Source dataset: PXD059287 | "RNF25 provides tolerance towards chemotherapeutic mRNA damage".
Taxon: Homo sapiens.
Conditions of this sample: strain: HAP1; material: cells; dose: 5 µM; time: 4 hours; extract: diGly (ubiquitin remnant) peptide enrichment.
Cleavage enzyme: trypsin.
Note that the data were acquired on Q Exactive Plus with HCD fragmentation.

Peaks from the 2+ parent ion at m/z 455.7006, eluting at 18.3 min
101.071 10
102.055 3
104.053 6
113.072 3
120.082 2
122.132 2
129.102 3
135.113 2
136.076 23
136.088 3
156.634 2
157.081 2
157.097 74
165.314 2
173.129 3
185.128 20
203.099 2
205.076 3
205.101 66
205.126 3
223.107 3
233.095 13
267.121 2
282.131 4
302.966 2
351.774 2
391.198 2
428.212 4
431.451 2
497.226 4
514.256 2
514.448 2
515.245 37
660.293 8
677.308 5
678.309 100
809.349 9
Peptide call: TMYSQDR[Label:13C(6)15N(4)] (very high)
Mass error: -2.6 ppm; Explained intensity: 68%; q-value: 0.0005; Protein match: Small ribosomal subunit protein mS22 (MRPS22, P82650); Protein positions: 217-223; Order taken from the database: Q5-D6
Ions assigned:
678.309: y_5
205.101: a_2
515.245: y_4
136.076: immonium Y
185.128: y_1
233.095: b_2
101.071: immonium Q
809.349: y_6
660.293: y_5-H2O
104.053: immonium M
428.212: y_3